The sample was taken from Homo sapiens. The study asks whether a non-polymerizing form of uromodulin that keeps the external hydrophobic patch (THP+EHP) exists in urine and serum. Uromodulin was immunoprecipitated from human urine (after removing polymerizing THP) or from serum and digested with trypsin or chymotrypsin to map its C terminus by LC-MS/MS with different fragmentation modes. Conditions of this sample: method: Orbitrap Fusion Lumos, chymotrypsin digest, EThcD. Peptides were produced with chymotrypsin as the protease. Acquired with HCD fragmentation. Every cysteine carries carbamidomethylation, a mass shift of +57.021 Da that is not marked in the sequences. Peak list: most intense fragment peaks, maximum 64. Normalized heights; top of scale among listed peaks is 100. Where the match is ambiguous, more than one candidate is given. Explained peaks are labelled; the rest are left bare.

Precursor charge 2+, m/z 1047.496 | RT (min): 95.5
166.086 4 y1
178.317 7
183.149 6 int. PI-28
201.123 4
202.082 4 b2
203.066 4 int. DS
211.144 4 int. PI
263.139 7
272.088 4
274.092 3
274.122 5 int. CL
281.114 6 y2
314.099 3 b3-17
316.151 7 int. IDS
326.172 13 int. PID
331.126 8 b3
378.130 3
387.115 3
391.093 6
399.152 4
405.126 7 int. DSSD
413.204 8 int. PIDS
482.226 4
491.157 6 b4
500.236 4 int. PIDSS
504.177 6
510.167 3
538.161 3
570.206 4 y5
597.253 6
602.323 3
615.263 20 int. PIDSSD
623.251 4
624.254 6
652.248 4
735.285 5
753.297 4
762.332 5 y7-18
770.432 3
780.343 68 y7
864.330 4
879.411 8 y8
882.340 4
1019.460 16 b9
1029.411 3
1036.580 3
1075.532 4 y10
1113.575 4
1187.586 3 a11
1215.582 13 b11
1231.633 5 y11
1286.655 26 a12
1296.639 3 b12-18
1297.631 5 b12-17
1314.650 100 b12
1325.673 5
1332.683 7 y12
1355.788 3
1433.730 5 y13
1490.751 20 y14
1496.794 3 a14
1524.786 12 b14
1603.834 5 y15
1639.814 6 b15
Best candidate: SNECLGTTRPVVPIDSSDF 99%
Modified residues: only the fixed ones; Calculated monoisotopic mass: 2092.9735 Da; Share of listed intensity explained: 79%; Cleavages seen: 14 of 18; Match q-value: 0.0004; From protein: Peptidyl-glycine alpha-amidating monooxygenase (PAM, P19021); Residues: 39-57; Species: Homo sapiens; Order taken from the database: S1-N2, P10-V11, P13-I14